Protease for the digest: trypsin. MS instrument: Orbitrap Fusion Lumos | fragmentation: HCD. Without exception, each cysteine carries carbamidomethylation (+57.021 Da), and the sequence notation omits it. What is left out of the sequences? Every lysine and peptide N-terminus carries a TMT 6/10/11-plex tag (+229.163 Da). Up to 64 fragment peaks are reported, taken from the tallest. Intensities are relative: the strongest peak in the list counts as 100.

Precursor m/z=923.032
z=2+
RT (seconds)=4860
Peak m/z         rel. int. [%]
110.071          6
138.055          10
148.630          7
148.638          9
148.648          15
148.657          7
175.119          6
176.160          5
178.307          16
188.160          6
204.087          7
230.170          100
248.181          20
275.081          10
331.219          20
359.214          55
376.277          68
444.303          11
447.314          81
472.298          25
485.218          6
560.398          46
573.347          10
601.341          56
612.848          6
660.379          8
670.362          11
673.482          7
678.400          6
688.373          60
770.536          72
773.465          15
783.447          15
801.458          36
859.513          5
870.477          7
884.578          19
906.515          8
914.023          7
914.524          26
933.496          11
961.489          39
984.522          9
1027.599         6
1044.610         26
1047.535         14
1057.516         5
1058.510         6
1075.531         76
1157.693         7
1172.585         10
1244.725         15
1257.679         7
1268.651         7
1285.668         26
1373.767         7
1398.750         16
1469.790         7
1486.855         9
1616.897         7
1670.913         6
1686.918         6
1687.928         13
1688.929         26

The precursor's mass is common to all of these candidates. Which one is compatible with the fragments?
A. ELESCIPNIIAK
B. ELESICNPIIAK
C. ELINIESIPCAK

ELESICNPIIAK, listed as B. Matched b and y ions by option: 18 for A, 22 for B and 8 for C.

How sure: secure, 99%
Peak labels: 230.170 intact tag | 275.081 internal CN | 331.219 a1 | 359.214 b1 | 376.277 y1 | 444.303 a2 | 447.314 y2 | 472.298 b2 | 485.218 internal ICNP | 560.398 y3 | 573.347 a3 | 601.341 b3 | 660.379 a4 | 670.362 b4-H2O | 673.482 y4 | 688.373 b4 | 770.536 y5 | 773.465 a5 | 783.447 b5-H2O | 801.458 b5 | 884.578 y6 | 914.023 p-H2O++ | 914.524 p-NH3++ | 933.496 a6 | 961.489 b6 | 1044.610 y7 | 1047.535 a7 | 1057.516 b7-H2O | 1058.510 b7-NH3 | 1075.531 b7 | 1157.693 y8 | 1172.585 b8 | 1244.725 y9 | 1257.679 a9 | 1268.651 b9-NH3 | 1285.668 b9 | 1373.767 y10 | 1398.750 b10 | 1469.790 b11 | 1486.855 y11